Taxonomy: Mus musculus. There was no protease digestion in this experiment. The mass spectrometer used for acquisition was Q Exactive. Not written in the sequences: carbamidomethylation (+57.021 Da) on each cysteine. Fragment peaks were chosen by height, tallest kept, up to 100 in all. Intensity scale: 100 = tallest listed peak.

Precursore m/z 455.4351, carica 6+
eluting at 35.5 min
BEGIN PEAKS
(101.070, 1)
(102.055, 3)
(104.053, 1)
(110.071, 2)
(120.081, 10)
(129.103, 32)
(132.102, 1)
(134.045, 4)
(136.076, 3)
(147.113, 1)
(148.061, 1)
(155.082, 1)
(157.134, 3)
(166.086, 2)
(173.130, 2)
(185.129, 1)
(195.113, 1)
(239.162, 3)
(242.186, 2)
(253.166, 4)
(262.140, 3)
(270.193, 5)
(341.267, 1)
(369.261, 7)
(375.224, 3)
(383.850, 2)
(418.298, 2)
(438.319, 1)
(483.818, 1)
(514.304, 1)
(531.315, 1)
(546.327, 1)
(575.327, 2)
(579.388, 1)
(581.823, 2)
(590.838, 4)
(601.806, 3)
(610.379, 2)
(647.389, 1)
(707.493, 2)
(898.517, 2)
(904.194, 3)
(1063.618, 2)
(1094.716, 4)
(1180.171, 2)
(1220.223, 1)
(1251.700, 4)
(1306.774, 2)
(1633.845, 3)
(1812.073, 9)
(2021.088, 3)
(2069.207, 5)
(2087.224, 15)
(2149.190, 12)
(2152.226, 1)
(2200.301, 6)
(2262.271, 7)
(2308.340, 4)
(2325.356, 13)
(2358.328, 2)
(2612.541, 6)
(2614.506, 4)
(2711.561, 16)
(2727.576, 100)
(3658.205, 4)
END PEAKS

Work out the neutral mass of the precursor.
Mass (neutral) 2726.567 Da, computed as (m/z − 1.00728) × 6.

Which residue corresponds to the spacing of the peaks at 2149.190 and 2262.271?
The gap equals 113.081 and corresponds to leucine or isoleucine (L/I), which has a residue mass of 113.084.

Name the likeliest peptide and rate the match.
IRVPLKKMKSIRETMKEQGVLKD [high]

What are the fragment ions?
101.070 (imm(Q)) | 102.055 (imm(E)) | 104.053 (imm(M)) | 134.045 (y1) | 253.166 (b2-NH3) | 262.140 (y2) | 270.193 (b2) | 341.267 (a3) | 369.261 (b3) | 375.224 (y3) | 418.298 (b7 2+) | 483.818 (b8 2+) | 531.315 (y5) | 647.389 (b16 3+) | 707.493 (b6) | 1094.716 (b9) | 1180.171 (y20 2+) | 1633.845 (y14) | 1812.073 (b15) | 2021.088 (y17) | 2069.207 (b17) | 2149.190 (y18) | 2262.271 (y19) | 2614.506 (y22) | 2727.576 (precursor)

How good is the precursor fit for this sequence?
By calculation the m/z is 455.4350, which means an error of +0.2 ppm.

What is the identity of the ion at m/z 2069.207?
It is b17 at m/z 2069.207: the first 17 residues (IRVPLKKMKSIRETMKE), charge 1+.

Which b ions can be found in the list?
b2, b3, b6, b7, b8, b9, b15, b16 and b17.

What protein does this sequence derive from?
Gastricsin (Pgc, Q9D7R7), residues 19 to 41.